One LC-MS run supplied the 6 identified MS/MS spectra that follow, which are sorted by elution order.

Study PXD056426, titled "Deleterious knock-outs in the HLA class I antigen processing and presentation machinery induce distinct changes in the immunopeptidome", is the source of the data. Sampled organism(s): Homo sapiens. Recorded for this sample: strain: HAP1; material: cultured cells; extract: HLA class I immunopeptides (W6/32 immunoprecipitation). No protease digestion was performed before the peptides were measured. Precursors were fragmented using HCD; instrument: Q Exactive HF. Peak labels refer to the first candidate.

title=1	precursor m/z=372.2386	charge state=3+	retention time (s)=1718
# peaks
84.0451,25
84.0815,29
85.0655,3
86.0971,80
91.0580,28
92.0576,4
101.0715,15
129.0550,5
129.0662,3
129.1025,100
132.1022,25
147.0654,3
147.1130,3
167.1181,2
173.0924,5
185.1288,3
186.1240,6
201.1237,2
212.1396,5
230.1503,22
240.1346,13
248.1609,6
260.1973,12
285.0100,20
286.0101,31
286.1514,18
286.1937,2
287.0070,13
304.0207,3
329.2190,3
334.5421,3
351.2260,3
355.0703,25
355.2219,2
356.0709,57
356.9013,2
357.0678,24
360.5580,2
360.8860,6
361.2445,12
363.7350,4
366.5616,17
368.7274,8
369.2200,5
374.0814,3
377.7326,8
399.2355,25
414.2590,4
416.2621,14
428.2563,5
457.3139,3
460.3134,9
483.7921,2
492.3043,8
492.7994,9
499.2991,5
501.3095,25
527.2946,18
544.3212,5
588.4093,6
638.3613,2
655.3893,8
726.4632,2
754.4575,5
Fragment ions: y1 at 132.1022 | y2 at 260.1973 | y3 at 361.2445 | y4 at 460.3134 | y5 at 588.4093 | b2 at 286.1514 | b3 at 399.2355 | b4 at 527.2946 | b5 at 655.3893 | b6 at 754.4575 | b6++ at 377.7326 | b7++ at 428.2563 | b8++ at 492.3043 | y5-NH3++ at 286.1937 | b5-NH3 at 638.3613 | b6-H2O++ at 368.7274 | b6-NH3++ at 369.2200 | b8-NH3++ at 483.7921 | a4 at 499.2991 | a6 at 726.4632 | parent-NH3+++ at 366.5616 | int(KVT) at 329.2190 | int(KVTK) at 457.3139 | Imm-E-H2O at 84.0451 | Imm-K-NH3 at 84.0815 | Imm-L/I at 86.0971 | Imm-Q at 101.0715
Best match: REIQKVTKL, probability 99%
Modifications: none | Calculated mass: 1113.6870 Da | Measured neutral mass: 1113.694 Da

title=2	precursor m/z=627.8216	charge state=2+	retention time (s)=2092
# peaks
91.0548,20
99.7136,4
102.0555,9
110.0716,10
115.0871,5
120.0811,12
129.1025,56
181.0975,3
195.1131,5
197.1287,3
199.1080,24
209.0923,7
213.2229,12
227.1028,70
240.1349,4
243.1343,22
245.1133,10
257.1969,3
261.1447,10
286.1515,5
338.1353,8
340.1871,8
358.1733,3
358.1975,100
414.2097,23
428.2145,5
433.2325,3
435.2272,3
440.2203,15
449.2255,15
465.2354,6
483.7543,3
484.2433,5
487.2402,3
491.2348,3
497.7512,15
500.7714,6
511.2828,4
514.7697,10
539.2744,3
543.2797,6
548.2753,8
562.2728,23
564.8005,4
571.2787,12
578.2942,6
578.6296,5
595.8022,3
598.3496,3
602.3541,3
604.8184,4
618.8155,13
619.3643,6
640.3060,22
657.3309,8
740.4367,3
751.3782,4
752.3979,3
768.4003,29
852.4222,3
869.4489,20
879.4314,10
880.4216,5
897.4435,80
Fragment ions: y2 at 261.1447 | y3 at 358.1975 | y4 at 487.2402 | b2 at 286.1515 | b3 at 414.2097 | b5 at 640.3060 | b6 at 768.4003 | b7 at 897.4435 | b7++ at 449.2255 | b8++ at 497.7512 | b9++ at 562.2728 | y2-H2O at 243.1343 | y3-H2O at 340.1871 | b6-NH3 at 751.3782 | b7-H2O at 879.4314 | b7-NH3 at 880.4216 | b7-H2O++ at 440.2203 | a7 at 869.4489 | parent-H2O++ at 618.8155 | int(PE-CO) at 199.1080 | int(PE-H2O) at 209.0923 | int(PE) at 227.1028 | int(PEKE) at 484.2433 | Imm-E at 102.0555
Best match: REQPEKEPEL, probability 99%
Modifications: none | Calculated mass: 1253.6252 Da | Measured neutral mass: 1253.629 Da

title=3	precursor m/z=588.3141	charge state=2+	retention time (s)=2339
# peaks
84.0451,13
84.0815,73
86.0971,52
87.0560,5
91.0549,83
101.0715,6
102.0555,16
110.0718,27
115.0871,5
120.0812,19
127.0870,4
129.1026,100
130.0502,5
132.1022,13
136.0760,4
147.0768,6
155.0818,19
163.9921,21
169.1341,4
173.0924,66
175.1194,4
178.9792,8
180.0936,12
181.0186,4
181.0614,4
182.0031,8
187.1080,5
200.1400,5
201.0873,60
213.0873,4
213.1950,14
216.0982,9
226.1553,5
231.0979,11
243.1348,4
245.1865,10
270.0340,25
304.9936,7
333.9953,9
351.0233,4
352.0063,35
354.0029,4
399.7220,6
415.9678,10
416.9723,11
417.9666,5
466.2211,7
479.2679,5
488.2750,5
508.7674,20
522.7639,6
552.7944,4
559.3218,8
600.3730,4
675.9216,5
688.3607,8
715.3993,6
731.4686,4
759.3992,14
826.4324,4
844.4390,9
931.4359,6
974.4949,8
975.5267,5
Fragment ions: y1 at 132.1022 | y2 at 245.1865 | y6 at 731.4686 | y8 at 975.5267 | y8++ at 488.2750 | y9++ at 552.7944 | b2 at 201.0873 | b8 at 931.4359 | b8++ at 466.2211 | b9++ at 522.7639 | y8-H2O++ at 479.2679 | a2 at 173.0924 | Imm-E-H2O at 84.0451 | Imm-K-NH3 at 84.0815 | Imm-L/I at 86.0971 | Imm-E at 102.0555
Best match: AEEDKKTEIL, probability 98%
Modifications: none | Calculated mass: 1174.6081 Da | Measured neutral mass: 1174.614 Da

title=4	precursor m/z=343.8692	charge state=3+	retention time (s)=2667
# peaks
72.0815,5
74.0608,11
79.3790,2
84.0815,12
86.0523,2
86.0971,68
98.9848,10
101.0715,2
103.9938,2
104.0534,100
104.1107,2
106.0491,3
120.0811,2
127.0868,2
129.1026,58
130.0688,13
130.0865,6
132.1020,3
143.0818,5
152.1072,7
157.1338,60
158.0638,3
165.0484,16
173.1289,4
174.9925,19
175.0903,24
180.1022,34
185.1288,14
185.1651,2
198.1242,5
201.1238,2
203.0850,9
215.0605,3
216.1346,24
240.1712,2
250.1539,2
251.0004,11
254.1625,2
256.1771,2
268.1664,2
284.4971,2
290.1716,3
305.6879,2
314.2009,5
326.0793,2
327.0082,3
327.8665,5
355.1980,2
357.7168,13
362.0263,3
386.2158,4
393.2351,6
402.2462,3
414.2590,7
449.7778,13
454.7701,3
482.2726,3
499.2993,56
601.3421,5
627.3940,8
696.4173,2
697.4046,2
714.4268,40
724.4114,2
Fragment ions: y1 at 132.1020 | y3 at 402.2462 | y4 at 499.2993 | y4++ at 250.1539 | y5 at 627.3940 | y5++ at 314.2009 | y6 at 714.4268 | y6++ at 357.7168 | y7++ at 414.2590 | y8++ at 449.7778 | b2 at 203.0850 | y4-NH3 at 482.2726 | y5-NH3++ at 305.6879 | y6-H2O at 696.4173 | y6-NH3 at 697.4046 | a2 at 175.0903 | int(AI-CO) at 157.1338 | int(IS-CO) at 173.1289 | int(AI) at 185.1288 | int(SK-H2O) at 198.1242 | int(IS) at 201.1238 | int(SK) at 216.1346 | int(PR) at 254.1625 | Imm-K-NH3 at 84.0815 | Imm-L/I at 86.0971 | Imm-M at 104.0534
Best match: MAISKPRNL, probability 99%
Modifications: none | Calculated mass: 1028.5801 Da | Measured neutral mass: 1028.586 Da

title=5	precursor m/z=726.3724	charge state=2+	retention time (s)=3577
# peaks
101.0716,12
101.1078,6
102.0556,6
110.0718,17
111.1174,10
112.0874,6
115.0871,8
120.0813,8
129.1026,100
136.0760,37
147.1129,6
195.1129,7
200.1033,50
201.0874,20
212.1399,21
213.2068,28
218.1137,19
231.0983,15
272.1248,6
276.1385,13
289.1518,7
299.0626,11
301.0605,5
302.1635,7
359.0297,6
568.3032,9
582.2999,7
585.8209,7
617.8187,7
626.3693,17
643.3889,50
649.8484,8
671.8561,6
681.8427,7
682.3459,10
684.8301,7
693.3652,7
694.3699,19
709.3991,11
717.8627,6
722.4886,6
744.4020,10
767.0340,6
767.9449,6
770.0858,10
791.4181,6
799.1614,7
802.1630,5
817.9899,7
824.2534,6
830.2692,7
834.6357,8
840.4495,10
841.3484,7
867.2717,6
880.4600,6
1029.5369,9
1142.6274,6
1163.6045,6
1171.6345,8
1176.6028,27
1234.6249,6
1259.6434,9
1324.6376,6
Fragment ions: y2 at 218.1137 | y3 at 289.1518 | y7 at 744.4020 | y10 at 1029.5369 | y11 at 1176.6028 | b2 at 276.1385 | b10++ at 582.2999 | b11 at 1234.6249 | b11++ at 617.8187 | b12++ at 681.8427 | y2-H2O at 200.1033 | y2-NH3 at 201.0874 | y3-NH3 at 272.1248 | y12-CH4SO at 1259.6434 | b2-CH4SO at 212.1399 | a1 at 101.1078 | parent-CH4SO++ at 694.3699 | parent-NH3++ at 717.8627 | Imm-Q at 101.0716 | Imm-R-NH3 at 112.0874 | Imm-F at 120.0813 | b12++ M+1 at 682.3459
Best match: KM[+15.9949]FGIDRDAIAQA, probability 99%
Modifications: oxidation on M2 | Calculated mass: 1450.7238 Da | Measured neutral mass: 1450.730 Da

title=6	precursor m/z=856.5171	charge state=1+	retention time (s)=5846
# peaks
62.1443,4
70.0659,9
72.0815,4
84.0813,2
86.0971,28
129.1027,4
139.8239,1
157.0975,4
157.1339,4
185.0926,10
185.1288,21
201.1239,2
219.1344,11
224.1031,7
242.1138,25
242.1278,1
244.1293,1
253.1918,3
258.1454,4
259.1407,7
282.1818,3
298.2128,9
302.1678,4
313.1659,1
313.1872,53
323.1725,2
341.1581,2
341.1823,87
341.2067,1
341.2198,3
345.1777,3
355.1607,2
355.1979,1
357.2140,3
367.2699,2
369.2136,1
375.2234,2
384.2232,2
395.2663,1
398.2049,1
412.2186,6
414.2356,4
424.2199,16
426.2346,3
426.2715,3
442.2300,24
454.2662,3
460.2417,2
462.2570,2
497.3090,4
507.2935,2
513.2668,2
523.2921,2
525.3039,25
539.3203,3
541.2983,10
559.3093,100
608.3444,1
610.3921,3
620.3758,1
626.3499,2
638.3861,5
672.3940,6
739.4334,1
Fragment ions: y2 at 219.1344 | y4 at 375.2234 | y5 at 462.2570 | y6 at 559.3093 | y7 at 672.3940 | b2 at 185.1288 | b3 at 298.2128 | b4 at 395.2663 | b6 at 539.3203 | b7 at 638.3861 | b8 at 739.4334 | y2-H2O at 201.1239 | y4-H2O at 357.2140 | y6-H2O at 541.2983 | b7-H2O at 620.3758 | a2 at 157.1339 | a4 at 367.2699 | a7 at 610.3921 | int(PSG-H2O) at 224.1031 | int(PSG) at 242.1138 | int(SGV) at 244.1293 | int(GVT) at 258.1454 | int(PSGV) at 341.1823 | int(SGVT) at 345.1777 | int(IPSG) at 355.1979 | int(PSGVT) at 442.2300 | Imm-P at 70.0659 | Imm-V at 72.0815 | Imm-L/I at 86.0971
Best match: ALIPSGVTV, probability 99%
Modifications: none | Calculated mass: 855.5066 Da | Measured neutral mass: 855.510 Da